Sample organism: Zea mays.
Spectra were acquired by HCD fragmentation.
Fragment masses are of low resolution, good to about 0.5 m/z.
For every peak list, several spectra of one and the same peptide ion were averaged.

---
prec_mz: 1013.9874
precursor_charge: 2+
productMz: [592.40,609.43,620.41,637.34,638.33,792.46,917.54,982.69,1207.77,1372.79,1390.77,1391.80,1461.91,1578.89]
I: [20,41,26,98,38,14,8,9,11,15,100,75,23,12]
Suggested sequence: DQANHAPSLLTSDLDSQSK, probability 60%
Annotated peaks: 609.43 -> a6 or b12-18^2, 620.41 -> b6-17, 637.34 -> b6, 638.33 -> b6+i, 792.46 -> y7, 917.54 -> b9-17, 1207.77 -> a12, 1372.79 -> y13-18, 1390.77 -> y13, 1391.80 -> y13+i, 1461.91 -> y14, 1578.89 -> b15